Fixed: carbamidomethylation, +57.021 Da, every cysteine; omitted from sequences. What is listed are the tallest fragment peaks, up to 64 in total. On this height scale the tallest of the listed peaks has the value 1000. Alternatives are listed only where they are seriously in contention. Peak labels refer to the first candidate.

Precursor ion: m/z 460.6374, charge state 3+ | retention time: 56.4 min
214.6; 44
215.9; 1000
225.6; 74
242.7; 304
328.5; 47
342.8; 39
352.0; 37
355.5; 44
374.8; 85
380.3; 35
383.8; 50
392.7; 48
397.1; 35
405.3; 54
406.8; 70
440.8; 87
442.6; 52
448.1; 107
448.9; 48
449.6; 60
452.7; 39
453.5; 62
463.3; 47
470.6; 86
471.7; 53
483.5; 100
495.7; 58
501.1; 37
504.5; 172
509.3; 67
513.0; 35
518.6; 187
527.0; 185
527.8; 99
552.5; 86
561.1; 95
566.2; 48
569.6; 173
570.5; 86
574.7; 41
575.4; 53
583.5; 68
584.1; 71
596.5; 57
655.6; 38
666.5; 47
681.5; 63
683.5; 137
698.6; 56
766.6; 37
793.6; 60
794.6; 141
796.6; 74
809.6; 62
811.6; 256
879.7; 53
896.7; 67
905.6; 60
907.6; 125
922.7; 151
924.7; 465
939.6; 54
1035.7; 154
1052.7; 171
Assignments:
y5+ 569.6
y8++ +SKI 449.6
b4+ 483.5
b6+ +SK 698.6
b7+ +I 811.6
b8+ +I 924.7
b9+ +Q 1052.7
b9++ 527.0
b10++ +L 583.5
y10-H2O++ 561.1
b7-NH3+ 794.6
b8-NH3+ 907.6
b9-NH3+ 1035.7
b5-H2O+ or y5-NH3+ 552.5
Leading candidate: IQKLSKIIQLPV
Certainty: firm
Lower-ranked matches: none in contention
Modifications: none | Chemical formula: C65H118N16O16 | Theoretical neutral mass: 1378.8912 Da | Share of listed intensity explained: 32% | Cleavages seen: 6 of 11 | Source protein: Oligomycin sensitivity conferral protein (ATP5PO, A0ABM5FXS5) | Residues: 200-211 | Neutral mass: 1378.890 Da

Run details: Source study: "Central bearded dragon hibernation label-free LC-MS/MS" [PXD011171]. In terms of species, the sample is from Pogona vitticeps. The proteins had been digested by trypsin. Instrument | Orbitrap Fusion Lumos. Fragment tolerance: 0.5 m/z.